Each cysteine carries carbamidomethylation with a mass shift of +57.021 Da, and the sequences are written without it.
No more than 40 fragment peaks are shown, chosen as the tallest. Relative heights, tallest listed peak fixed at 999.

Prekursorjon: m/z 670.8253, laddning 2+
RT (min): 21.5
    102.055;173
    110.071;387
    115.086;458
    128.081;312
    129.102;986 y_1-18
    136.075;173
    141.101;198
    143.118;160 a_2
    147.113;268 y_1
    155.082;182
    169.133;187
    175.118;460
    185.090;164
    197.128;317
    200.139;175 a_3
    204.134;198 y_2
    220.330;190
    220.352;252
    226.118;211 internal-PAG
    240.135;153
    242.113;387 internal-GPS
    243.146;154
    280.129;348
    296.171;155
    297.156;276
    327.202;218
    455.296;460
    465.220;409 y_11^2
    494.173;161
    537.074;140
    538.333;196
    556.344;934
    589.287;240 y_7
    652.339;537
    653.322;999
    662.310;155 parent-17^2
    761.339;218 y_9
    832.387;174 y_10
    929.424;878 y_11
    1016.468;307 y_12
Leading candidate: GLGPSPAGDGPSGSGK - good, 90%
Molecular formula: C55H89N17O22; Monoisotopic mass: 1339.6368 Da; Precursor error: -0.6 ppm; Intensity explained: 37%; Backbone bonds with an ion: 7 of 15; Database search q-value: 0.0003; Species: Homo sapiens

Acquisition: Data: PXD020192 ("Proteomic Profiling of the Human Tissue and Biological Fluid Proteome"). The sample was taken from Homo sapiens. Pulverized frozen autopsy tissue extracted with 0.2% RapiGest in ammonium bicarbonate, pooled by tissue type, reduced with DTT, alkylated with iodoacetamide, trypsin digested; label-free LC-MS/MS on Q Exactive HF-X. Experimental condition: material: medulla oblongata; clinical group: normal. Digestion of the proteins employed trypsin. Which fragmentation method? HCD.